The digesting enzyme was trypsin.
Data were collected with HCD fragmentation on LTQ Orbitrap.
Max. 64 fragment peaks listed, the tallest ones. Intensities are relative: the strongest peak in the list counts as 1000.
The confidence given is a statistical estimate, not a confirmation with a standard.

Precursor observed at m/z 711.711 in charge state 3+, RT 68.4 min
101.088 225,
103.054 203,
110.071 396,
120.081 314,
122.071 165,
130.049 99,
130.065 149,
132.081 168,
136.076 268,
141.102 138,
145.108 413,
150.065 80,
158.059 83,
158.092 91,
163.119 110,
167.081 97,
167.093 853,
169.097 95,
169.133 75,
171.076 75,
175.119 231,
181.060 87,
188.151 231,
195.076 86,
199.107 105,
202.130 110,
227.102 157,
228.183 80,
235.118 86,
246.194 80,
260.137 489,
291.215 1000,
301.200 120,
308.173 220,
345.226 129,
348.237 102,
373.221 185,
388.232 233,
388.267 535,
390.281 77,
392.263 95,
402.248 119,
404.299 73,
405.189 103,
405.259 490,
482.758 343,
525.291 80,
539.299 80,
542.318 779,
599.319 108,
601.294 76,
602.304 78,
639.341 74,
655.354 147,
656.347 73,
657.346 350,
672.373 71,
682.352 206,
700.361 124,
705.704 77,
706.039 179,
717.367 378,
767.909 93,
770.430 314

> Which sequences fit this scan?
(itraq4)-DLPETLNELH(cam)LDHNK(itraq4), probability 90%

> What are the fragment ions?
[(110.071, "immonium H"), (145.108, "tag ion"), (199.107, "int. PE-CO"), (227.102, "int. PE"), (260.137, "b1"), (291.215, "y1"), (308.173, "int. LH(cam)"), (345.226, "a2"), (373.221, "b2"), (388.232, "y2-NH3"), (405.259, "y2"), (482.758, "y6²⁺"), (525.291, "y3-NH3"), (539.299, "y7²⁺"), (542.318, "y3"), (599.319, "b4"), (639.341, "y4-H2O"), (657.346, "y4"), (672.373, "a5"), (682.352, "b10²⁺"), (700.361, "b5"), (705.704, "p-H2O³⁺"), (706.039, "p-NH3³⁺"), (767.909, "y11²⁺"), (770.430, "y5")]

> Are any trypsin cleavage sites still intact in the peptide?
None present.